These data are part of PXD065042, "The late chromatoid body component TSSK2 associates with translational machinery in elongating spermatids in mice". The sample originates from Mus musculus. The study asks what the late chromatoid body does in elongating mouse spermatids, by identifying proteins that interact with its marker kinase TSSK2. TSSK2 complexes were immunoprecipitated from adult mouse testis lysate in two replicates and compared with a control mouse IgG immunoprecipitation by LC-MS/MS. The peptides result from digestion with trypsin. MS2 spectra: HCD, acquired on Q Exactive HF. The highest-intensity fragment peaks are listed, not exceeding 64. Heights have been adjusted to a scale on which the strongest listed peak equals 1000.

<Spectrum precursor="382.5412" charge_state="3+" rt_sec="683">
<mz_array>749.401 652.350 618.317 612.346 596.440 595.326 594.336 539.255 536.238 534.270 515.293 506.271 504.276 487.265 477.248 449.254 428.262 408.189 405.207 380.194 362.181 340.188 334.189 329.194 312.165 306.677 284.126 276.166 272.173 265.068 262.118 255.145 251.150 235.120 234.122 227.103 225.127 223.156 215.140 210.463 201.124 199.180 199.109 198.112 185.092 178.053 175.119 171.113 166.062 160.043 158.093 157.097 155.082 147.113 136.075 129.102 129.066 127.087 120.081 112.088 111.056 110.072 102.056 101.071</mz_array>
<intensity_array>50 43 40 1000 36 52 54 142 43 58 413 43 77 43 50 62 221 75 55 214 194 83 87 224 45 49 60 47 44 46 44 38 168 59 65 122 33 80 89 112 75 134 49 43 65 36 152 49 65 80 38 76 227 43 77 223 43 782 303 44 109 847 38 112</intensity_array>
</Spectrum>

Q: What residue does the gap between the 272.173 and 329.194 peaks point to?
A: That is a gap of 57.021, so it matches glycine (G) (residue mass 57.021).

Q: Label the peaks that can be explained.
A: 175.119 = y1; 272.173 = y2; 329.194 = y3; 428.262 = y4; 515.293 = y5; 612.346 = y6; 306.677 = y6++; 749.401 = y7; 155.082 = b2; 284.126 = b3; 534.270 = b5; 158.093 = y1-NH3; 255.145 = y2-NH3; 312.165 = y3-NH3; 594.336 = y6-H2O; 595.326 = y6-NH3; 487.265 = y9-H2O++; 477.248 = b10-H2O++; 127.087 = a2; 506.271 = a5; 129.102 = internal-VG-CO; 157.097 = internal-VG; 185.092 = internal-PS; 199.109 = internal-PE-CO; 223.156 = internal-LH-CO; 227.103 = internal-PE; 235.120 = internal-HP; 251.150 = internal-LH; 340.188 = internal-PEL; 362.181 = internal-ELH-H2O; 380.194 = internal-ELH; 102.056 = imm(E); 110.072 = imm(H); 112.088 = imm(R-NH3)

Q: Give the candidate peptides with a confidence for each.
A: GPELHPSVGPR
Est. probability: 99%

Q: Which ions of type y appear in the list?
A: y1, y2, y3, y4, y5, y6 and y7.

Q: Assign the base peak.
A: Assignment for m/z 612.346: y6, i.e. the last 6 residues (PSVGPR), charge 1+.

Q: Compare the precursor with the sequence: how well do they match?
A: That is an error of +2.5 ppm, since the calculated m/z is 382.5402.